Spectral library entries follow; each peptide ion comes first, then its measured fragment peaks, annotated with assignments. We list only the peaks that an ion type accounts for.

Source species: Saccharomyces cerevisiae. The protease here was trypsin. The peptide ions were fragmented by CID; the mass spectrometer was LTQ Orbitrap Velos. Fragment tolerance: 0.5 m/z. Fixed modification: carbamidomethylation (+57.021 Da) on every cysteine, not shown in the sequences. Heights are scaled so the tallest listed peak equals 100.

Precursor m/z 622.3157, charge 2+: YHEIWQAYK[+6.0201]
273.20 / 9% a2
284.19 / 19% b2-NH3
301.20 / 97% b2
316.32 / 9% y2
387.31 / 10% y3
412.25 / 9% b3-H2O
430.23 / 39% b3
431.25 / 6% b3 isotope
497.34 / 3% y4-H2O
515.32 / 11% y4
516.35 / 3% y4 isotope
540.88 / 64% y8 2+
543.27 / 8% b4
701.44 / 33% y5
702.48 / 10% y5 isotope
729.38 / 5% b5
814.54 / 35% y6
815.62 / 14% y6 isotope
857.39 / 7% b6
925.66 / 6% y7-H2O
926.67 / 3% y7-H2O isotope
928.51 / 9% b7
929.59 / 6% b7 isotope
943.61 / 100% y7
944.61 / 40% y7 isotope
1091.56 / 6% b8
1092.59 / 4% b8 isotope
Confidence: 99%

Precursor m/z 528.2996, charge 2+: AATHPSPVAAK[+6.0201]
295.33 / 4% y3
353.29 / 11% a4
363.27 / 15% b4-H2O
381.29 / 16% b4
382.39 / 3% b4 isotope
406.91 / 18% y8 2+
457.28 / 10% y9 2+
491.38 / 11% y5
578.42 / 5% y6
657.57 / 5% y7-H2O
675.51 / 100% y7
676.52 / 24% y7 isotope
832.53 / 3% b9
903.57 / 8% b10
Confidence: 99%

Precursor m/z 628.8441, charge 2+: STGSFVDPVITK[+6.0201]
254.24 / 22% y2
367.39 / 21% y3
452.33 / 17% a5
462.35 / 21% b5-H2O
480.30 / 20% b5
563.45 / 57% y5
564.40 / 23% y5 isotope
585.53 / 42% y11 2+
666.41 / 18% a7
678.51 / 100% y6
777.57 / 86% y7
778.52 / 38% y7 isotope
924.83 / 31% y8
1068.72 / 32% y10
1069.64 / 17% y10 isotope
Confidence: 99%

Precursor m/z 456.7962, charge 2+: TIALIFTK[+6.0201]
187.13 / 70% a2
215.08 / 34% b2
254.15 / 25% y2
286.30 / 7% b3
371.33 / 10% a4
399.42 / 4% b4
514.39 / 8% y4
627.55 / 7% y5
698.54 / 100% y6
699.49 / 21% y6 isotope
Confidence: 95%